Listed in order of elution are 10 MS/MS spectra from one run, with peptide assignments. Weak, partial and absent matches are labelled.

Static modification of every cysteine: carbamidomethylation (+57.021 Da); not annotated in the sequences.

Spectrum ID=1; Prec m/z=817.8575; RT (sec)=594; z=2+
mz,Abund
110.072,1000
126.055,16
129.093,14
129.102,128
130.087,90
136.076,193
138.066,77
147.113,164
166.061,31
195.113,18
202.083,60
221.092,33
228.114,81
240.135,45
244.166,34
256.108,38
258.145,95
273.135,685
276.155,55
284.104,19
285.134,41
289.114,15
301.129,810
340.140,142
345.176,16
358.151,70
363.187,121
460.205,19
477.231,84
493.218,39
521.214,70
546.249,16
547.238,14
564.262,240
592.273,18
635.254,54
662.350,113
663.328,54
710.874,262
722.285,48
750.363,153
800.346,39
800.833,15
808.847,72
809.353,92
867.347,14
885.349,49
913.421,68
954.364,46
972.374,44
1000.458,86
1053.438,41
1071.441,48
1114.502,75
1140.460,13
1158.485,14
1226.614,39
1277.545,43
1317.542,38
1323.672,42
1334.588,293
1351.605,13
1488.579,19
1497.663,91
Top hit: HYGYNSYSVSNSEK
Posterior probability: 99%
Theoretical neutral mass: 1633.7009 Da | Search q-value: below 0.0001
Identified fragments: immonium H = 110.07 | y1-H2O = 129.10 | y1-NH3 = 130.09 | immonium Y = 136.08 | y1 = 147.11 | int. NS = 202.08 | int. YG = 221.09 | y2-H2O = 258.15 | a2 = 273.14 | y2 = 276.16 | int. SNS = 289.11 | b2 = 301.13 | b3-H2O = 340.14 | y3-H2O = 345.18 | b3 = 358.15 | y3 = 363.19 | y4-NH3 = 460.21 | y4 = 477.23 | a4 = 493.22 | b4 = 521.21 | y5-H2O = 546.25 | y5-NH3 = 547.24 | y5 = 564.26 | b5 = 635.25 | y6 = 663.33 | b6 = 722.29 | y7 = 750.36 | prec-H2O^2 = 808.85 | prec-NH3^2 = 809.35 | b7-H2O = 867.35 | b7 = 885.35 | y8 = 913.42 | b8-H2O = 954.36 | b8 = 972.37 | y9 = 1000.46 | b9-H2O = 1053.44 | b9 = 1071.44 | y10 = 1114.50 | b10-H2O = 1140.46 | b10 = 1158.49 | y12 = 1334.59 | y13 = 1497.66

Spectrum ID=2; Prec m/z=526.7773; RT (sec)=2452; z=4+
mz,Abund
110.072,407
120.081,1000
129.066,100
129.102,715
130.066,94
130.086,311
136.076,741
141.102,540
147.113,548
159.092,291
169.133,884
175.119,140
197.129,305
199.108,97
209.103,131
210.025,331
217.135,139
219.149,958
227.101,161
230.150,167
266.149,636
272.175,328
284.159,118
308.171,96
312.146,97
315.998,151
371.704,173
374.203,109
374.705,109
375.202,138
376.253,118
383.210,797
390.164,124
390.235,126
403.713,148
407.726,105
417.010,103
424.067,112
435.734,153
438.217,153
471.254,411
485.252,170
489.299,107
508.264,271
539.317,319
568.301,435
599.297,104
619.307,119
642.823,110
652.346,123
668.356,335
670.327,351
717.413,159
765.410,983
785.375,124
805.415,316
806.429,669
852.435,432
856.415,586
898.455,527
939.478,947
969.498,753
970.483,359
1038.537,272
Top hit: LWAHVYAGAPVSSPEYTKK
Posterior probability: 99%
Theoretical neutral mass: 2103.0789 Da | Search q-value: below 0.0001
Identified fragments: immonium H = 110.07 | int. AG = 129.07 | y1-H2O = 129.10 | y1-NH3 = 130.09 | immonium Y = 136.08 | y1 = 147.11 | immonium W = 159.09 | int. PV-CO = 169.13 | int. PV = 197.13 | int. PE-CO = 199.11 | int. AH = 209.10 | int. PE = 227.10 | int. TK = 230.15 | int. PVS-H2O = 266.15 | a2 = 272.18 | int. PVS = 284.16 | int. AHV = 308.17 | y6-H2O^2 = 374.20 | y3 = 376.25 | y6^2 = 383.21 | int. PEY = 390.16 | b9^2 = 485.25 | b4 = 508.26 | y4 = 539.32 | y10^2 = 568.30 | int. PEYTK = 619.31 | y5 = 668.36 | y6 = 765.41 | y7 = 852.44 | b8 = 898.46 | y8 = 939.48 | b9 = 969.50 | b18-H2O^2 = 970.48 | y9 = 1038.54

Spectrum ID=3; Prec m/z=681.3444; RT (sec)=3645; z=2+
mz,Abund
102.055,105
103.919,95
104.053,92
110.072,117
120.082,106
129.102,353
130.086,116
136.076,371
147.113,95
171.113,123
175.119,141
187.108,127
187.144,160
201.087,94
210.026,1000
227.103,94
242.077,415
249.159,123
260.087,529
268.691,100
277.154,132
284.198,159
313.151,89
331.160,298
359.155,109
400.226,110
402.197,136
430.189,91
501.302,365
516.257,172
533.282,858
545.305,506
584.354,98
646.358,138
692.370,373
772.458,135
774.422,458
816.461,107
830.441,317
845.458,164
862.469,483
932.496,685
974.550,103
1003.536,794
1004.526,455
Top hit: GSDVASAQLPNFR
Posterior probability: 99%
Theoretical neutral mass: 1360.6735 Da | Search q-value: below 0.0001
Identified fragments: immonium F = 120.08 | y1 = 175.12 | b3-H2O = 242.08 | b3 = 260.09 | a4 = 331.16 | b4 = 359.16 | a5 = 402.20 | b5 = 430.19 | y4-NH3 = 516.26 | y4 = 533.28 | y5 = 646.36 | y6 = 774.42 | y7 = 845.46 | y8 = 932.50 | y9 = 1003.54

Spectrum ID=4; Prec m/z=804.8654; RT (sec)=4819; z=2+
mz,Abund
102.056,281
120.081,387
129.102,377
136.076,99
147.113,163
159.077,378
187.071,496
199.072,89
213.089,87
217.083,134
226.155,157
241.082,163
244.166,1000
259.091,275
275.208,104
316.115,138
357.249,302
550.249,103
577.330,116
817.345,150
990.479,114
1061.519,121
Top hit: DAEEEESELGYIPK
Posterior probability: 90%
Theoretical neutral mass: 1607.7203 Da | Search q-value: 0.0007
Identified fragments: immonium E = 102.06 | y1-H2O = 129.10 | immonium Y = 136.08 | y1 = 147.11 | a2 = 159.08 | b2 = 187.07 | int. ES-H2O = 199.07 | int. ES = 217.08 | y2-H2O = 226.16 | int. EE-H2O = 241.08 | y2 = 244.17 | int. EE = 259.09 | b3 = 316.12 | y3 = 357.25 | y5 = 577.33

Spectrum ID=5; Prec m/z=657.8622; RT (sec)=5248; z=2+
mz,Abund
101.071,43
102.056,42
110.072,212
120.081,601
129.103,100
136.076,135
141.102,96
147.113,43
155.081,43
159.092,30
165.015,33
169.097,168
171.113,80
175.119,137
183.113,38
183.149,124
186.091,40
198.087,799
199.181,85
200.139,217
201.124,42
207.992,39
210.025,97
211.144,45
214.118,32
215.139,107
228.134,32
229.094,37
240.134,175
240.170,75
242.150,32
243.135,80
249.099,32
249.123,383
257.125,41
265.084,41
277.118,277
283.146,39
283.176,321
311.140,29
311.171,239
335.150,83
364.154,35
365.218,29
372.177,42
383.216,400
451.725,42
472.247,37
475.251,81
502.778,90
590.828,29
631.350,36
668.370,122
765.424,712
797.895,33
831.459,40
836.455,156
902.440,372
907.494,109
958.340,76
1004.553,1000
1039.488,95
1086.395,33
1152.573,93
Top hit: AAAPAPFLPM(+15.99)TVL
Posterior probability: 65%
Identified fragments: immonium F = 120.08 | b3 = 214.12 | int. AAP = 240.13 | a4 = 283.18 | b4 = 311.17 | b9 = 836.46 | y9 = 1004.55

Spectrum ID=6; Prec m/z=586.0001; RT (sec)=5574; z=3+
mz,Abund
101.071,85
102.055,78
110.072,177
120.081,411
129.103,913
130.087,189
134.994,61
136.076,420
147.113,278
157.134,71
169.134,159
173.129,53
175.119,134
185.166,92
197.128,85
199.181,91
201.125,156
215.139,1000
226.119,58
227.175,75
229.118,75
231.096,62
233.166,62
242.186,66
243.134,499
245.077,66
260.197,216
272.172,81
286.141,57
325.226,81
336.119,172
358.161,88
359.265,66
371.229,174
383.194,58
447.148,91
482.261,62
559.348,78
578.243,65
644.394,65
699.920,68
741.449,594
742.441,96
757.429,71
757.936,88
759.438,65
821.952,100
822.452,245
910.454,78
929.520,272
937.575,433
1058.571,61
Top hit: IEDYGLKPVPGDLVLK
Posterior probability: 99%
Theoretical neutral mass: 1754.9818 Da | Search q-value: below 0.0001
Identified fragments: immonium E = 102.06 | y1-H2O = 129.10 | y1-NH3 = 130.09 | immonium Y = 136.08 | y1 = 147.11 | int. PV-CO = 169.13 | int. PV = 197.13 | int. DL-CO = 201.13 | a2 = 215.14 | int. DL = 229.12 | y2-H2O = 242.19 | b2 = 243.13 | int. ED = 245.08 | y2 = 260.20 | int. GDL = 286.14 | int. KPV = 325.23 | int. DYG = 336.12 | b3 = 358.16 | y3 = 359.27 | y7^2 = 371.23 | int. PGDL = 383.19 | int. PGDLV = 482.26 | b5 = 578.24 | y6 = 644.39 | y13^2 = 699.92 | y7 = 741.45 | y14^2 = 757.43 | y14^2+i = 757.94 | y15^2 = 821.95 | y9 = 937.58

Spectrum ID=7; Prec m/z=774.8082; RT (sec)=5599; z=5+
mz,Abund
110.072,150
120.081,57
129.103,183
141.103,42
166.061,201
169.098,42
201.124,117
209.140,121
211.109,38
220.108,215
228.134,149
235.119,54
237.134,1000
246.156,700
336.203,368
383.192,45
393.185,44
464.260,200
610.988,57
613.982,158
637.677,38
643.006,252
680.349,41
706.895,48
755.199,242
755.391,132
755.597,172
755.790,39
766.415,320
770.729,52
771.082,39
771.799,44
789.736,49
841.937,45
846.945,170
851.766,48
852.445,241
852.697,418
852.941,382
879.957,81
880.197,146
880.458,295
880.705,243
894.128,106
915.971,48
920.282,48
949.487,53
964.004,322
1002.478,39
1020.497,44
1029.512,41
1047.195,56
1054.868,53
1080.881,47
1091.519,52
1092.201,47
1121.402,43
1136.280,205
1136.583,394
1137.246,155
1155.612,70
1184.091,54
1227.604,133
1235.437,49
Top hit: VHVQPAVDTSGVKVSGPGVEPHGVLREVTTEFTVDAR
Posterior probability: 60%
Identified fragments: immonium H = 110.07 | immonium F = 120.08 | a2 = 209.14 | b2 = 237.13 | y2 = 246.16 | b3 = 336.20 | int. PAVD = 383.19 | b4 = 464.26 | y17^3 = 643.01 | y15^2 = 846.95 | y25^3 = 894.13 | y17^2 = 964.00 | y30^3 = 1047.20

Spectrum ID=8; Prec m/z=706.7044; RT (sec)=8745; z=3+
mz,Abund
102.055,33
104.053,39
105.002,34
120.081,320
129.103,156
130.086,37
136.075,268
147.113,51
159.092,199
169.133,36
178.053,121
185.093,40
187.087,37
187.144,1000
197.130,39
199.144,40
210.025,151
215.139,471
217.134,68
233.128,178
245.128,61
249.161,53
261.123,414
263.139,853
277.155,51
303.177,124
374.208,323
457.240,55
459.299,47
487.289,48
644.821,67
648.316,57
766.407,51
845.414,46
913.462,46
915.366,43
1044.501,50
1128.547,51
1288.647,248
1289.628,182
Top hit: TLEPYILPFMFYNDVKK
Posterior probability: 90%
Theoretical neutral mass: 2117.0907 Da | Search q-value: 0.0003
Identified fragments: immonium E = 102.06 | immonium M = 104.05 | immonium F = 120.08 | y1-H2O = 129.10 | y1-NH3 = 130.09 | immonium Y = 136.08 | y1 = 147.11 | a2 = 187.14 | b2-H2O = 197.13 | b2 = 215.14 | int. PF-CO = 217.13 | int. PY-CO = 233.13 | int. PF = 245.13 | int. YI-CO = 249.16 | int. PY = 261.12 | int. YI = 277.16 | int. PYI = 374.21 | y7^2 = 457.24 | int. PYIL = 487.29 | y10^2 = 644.82 | y6 = 766.41 | y7 = 913.46 | y8 = 1044.50 | y10 = 1288.65

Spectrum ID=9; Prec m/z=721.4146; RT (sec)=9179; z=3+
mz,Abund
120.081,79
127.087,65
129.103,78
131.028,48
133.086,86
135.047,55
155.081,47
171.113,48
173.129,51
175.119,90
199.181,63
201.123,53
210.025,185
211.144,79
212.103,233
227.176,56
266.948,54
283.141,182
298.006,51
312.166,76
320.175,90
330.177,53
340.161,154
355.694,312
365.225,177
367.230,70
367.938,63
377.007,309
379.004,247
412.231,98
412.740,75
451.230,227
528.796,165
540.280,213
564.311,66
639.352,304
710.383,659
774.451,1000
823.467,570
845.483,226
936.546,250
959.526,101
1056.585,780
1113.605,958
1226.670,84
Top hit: PTGGVGAVALLIGPNAPLIFER
Posterior probability: 90%
Theoretical neutral mass: 2161.2259 Da
Identified fragments: immonium F = 120.08 | int. GP-CO = 127.09 | int. GP = 155.08 | a2 = 171.11 | y1 = 175.12 | int. LL-CO = 199.18 | int. PL = 211.14 | int. PN = 212.10 | int. LL = 227.18 | int. PNA = 283.14 | int. GPNA = 340.16 | y3 = 451.23 | y9^2 = 528.80 | b7 = 540.28 | y4 = 564.31 | b8 = 639.35 | b9 = 710.38 | y6 = 774.45 | b10 = 823.47 | y7 = 845.48 | b11 = 936.55 | y8 = 959.53 | y9 = 1056.59 | y10 = 1113.61 | y11 = 1226.67

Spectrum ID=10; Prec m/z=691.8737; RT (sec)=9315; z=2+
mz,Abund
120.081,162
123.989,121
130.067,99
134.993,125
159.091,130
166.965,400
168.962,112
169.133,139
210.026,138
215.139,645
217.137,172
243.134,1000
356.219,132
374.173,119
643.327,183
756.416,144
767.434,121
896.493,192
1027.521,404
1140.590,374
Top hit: LEIMEFVNFLK
Posterior probability: 90%
Theoretical neutral mass: 1381.7316 Da | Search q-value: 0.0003
Identified fragments: immonium F = 120.08 | a2 = 215.14 | b2 = 243.13 | b3 = 356.22 | int. EIM = 374.17 | y6 = 767.43 | y7 = 896.49 | y8 = 1027.52 | y9 = 1140.59

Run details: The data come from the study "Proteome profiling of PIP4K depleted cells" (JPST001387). Sample species: Homo sapiens. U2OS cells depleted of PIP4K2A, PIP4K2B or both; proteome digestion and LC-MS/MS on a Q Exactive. Conditions of this sample: strain: U2OS; material: cells. Proteins were digested with trypsin. Instrument used: Q Exactive.